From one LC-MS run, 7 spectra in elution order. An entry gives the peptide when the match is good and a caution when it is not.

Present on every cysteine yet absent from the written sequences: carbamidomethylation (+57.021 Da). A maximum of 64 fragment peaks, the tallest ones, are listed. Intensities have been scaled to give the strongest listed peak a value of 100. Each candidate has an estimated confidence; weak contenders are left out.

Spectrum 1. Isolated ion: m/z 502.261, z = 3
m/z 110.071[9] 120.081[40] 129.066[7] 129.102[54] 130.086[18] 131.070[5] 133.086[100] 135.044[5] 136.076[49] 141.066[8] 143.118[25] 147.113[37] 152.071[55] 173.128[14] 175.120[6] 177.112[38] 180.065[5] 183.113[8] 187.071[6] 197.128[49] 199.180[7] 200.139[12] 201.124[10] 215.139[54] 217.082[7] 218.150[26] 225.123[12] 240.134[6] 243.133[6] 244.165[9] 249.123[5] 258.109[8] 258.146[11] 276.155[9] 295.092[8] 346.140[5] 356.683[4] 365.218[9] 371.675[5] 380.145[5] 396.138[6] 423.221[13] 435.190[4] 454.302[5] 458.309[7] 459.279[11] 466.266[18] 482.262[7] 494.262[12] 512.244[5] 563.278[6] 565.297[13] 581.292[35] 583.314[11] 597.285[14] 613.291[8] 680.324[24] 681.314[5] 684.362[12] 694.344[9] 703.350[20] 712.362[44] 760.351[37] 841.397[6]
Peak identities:
147.113 → y1+
276.155 → y2+
423.221 → y3+
494.262 → y4+
565.297 → y5+
680.324 → y6+
703.350 → y12++
201.124 → b2+
583.314 → b5+
712.362 → b6+
356.683 → b6++
129.102 → y1-H2O+
130.086 → y1-NH3+
258.146 → y2-H2O+
183.113 → b2-H2O+
694.344 → b6-H2O+
173.128 → a2+
684.362 → a6+
258.109 → internal DAA
512.244 → internal RPEE
120.081 → immonium F
Best candidate: VTRPEEIDAAFEK
Chance of being right: 99%

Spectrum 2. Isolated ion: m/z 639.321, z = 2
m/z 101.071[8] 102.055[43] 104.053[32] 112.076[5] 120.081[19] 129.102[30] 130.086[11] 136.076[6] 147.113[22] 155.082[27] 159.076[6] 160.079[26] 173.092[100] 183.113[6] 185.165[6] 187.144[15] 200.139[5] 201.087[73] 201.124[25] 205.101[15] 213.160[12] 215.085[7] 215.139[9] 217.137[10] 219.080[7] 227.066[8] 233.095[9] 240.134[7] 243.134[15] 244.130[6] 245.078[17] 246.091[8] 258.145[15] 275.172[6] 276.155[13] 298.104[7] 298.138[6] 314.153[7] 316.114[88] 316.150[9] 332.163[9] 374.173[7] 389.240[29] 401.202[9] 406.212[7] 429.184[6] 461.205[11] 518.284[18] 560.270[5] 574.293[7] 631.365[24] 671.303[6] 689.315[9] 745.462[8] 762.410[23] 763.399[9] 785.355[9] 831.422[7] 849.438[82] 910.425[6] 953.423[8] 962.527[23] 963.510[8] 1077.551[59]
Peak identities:
147.113 → y1+
276.155 → y2+
389.240 → y3+
518.284 → y4+
631.365 → y5+
762.410 → y6+
849.438 → y7+
962.527 → y8+
1077.551 → y9+
201.087 → b2+
316.114 → b3+
129.102 → y1-H2O+
130.086 → y1-NH3+
258.145 → y2-H2O+
831.422 → y7-H2O+
298.104 → b3-H2O+
173.092 → a2+
183.113 → internal LS-H2O
201.124 → internal LS
215.139 → internal LE-CO
219.080 → internal SM
227.066 → internal ED-H2O
243.134 → internal LE
245.078 → internal ED
298.138 → internal DLS-H2O
314.153 → internal LSM-H2O
316.150 → internal DLS
332.163 → internal LSM
374.173 → internal MLE
461.205 → internal SMLE
102.055 → immonium E
104.053 → immonium M
Best candidate: AEDLSMLELEK
Chance of being right: 99%

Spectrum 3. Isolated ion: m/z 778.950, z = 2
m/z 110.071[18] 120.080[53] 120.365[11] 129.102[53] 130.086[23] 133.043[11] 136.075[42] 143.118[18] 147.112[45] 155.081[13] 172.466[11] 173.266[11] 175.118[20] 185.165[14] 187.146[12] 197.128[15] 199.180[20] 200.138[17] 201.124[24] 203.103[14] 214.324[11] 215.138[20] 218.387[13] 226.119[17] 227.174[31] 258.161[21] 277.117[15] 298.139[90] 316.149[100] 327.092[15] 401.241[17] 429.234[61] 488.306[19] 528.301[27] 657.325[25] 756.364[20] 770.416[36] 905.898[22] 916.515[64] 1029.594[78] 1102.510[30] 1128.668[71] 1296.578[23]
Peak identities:
147.112 → y1+
488.306 → y4+
916.515 → y8+
1029.594 → y9+
1128.668 → y10+
316.149 → b3+
429.234 → b4+
528.301 → b5+
129.102 → y1-H2O+
130.086 → y1-NH3+
298.139 → b3-H2O+
401.241 → a4+
199.180 → internal LI-CO
201.124 → internal SL
227.174 → internal LI
Best candidate: DSLIVIGNKEDLIK
Chance of being right: 90%

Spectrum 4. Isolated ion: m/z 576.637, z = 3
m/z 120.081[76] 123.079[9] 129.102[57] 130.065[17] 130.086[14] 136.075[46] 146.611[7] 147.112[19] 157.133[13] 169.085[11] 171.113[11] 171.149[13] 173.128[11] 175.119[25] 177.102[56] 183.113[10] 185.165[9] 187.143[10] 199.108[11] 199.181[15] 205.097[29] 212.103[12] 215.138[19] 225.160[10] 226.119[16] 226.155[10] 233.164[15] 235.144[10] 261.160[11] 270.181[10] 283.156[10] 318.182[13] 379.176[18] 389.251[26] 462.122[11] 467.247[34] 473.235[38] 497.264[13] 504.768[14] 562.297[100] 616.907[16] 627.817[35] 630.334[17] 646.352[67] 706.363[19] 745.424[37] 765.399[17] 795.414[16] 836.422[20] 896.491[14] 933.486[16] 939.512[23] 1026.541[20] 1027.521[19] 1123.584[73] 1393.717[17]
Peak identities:
175.119 → y1+
389.251 → y3+
646.352 → y6+
745.424 → y7+
1026.541 → y10+
1123.584 → y11+
562.297 → y11++
627.817 → y12++
205.097 → b2+
318.182 → b3+
504.768 → y10-H2O++
177.102 → a2+
171.113 → internal LG
187.143 → internal IT-CO
215.138 → internal IT
233.164 → internal FL-CO
261.160 → internal FL
270.181 → internal LGV
379.176 → internal PSGH
120.081 → immonium F
Best candidate: GFLGVMPSGHVAADITR
Chance of being right: 99%

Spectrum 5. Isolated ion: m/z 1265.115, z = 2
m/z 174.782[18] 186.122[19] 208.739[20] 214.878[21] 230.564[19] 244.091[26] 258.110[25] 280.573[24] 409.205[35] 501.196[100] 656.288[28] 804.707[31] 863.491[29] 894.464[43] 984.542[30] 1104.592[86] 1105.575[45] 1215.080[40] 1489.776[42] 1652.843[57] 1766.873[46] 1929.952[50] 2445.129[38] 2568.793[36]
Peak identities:
409.205 → y3+
894.464 → y7+
1104.592 → y9+
1489.776 → y13+
1652.843 → y14+
1766.873 → y15+
1929.952 → y16+
244.091 → b2+
501.196 → b4+
Best candidate: DQQEVYNYGQSLPIKEDIFDK
Chance of being right: 90%

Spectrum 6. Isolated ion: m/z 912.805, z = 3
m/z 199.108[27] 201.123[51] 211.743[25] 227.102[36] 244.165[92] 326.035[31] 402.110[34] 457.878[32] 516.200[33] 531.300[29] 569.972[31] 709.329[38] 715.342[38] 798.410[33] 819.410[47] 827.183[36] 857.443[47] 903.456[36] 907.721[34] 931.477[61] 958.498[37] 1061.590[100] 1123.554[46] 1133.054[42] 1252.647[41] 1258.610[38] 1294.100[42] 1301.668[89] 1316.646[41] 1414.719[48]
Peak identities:
244.165 → y2+
1061.590 → y9+
531.300 → y9++
857.443 → b8+
1301.668 → b12+
1414.719 → b13+
931.477 → y16-H2O++
Best candidate: GLSTDLNRPEFAIM[+15.9949]NPELTYTLPK
Chance of being right: 60%
Alternatives: other (40%)

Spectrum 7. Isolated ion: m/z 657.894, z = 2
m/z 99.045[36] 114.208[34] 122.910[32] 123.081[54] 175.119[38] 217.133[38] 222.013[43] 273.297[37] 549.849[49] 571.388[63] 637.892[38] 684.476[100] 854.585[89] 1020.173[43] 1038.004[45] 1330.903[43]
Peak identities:
175.119 → y1+
571.388 → y5+
684.476 → y6+
854.585 → y8+
549.849 → y10++
Best candidate: ESPFGILALLVR
Chance of being right: 90%

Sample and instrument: Species listed for the study: Anaerostipes caccae and Pseudoramibacter alactolyticus. Conditions of this sample: material: cells; time: mid-exponential phase. Protein cleavage by trypsin. The measurements used Q Exactive as the mass spectrometer and HCD for fragmentation.